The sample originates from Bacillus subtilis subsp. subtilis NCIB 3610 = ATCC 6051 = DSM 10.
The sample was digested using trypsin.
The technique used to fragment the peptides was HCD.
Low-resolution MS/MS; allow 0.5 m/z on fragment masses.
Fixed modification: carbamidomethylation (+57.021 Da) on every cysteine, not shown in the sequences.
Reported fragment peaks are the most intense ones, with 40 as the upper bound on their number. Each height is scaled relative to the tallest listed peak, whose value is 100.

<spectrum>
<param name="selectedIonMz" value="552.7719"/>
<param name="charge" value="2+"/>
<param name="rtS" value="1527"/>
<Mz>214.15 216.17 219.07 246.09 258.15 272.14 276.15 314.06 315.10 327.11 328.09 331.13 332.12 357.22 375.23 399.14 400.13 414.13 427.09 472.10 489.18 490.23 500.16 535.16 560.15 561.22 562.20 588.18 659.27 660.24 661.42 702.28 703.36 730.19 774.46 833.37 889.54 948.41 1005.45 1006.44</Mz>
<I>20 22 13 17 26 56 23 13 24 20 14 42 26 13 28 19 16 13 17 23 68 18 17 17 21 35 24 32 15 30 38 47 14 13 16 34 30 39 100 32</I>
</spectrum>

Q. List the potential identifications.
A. VGDMNVNVEK (confident, 99%)

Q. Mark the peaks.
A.
  276.15 y2
  375.23 y3
  489.18 y4
  588.18 y5
  702.28 y6
  833.37 y7
  948.41 y8
  1005.45 y9
  272.14 b3
  730.19 b7
  258.15 y2-H2O
  357.22 y3-H2O
  500.16 b5-NH3
  490.23 y4 iso1
  703.36 y6 iso1
  1006.44 y9 iso1

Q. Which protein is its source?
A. Uncharacterized ABC transporter substrate-binding lipoprotein YvrC (yvrC, O34805), residues 99 to 108.

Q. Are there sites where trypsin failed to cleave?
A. Missed cleavages: none.

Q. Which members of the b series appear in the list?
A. b3 and b7.

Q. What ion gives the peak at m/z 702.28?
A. mz=702.28; ion=y6; description=the last 6 residues (NVNVEK), charge 1+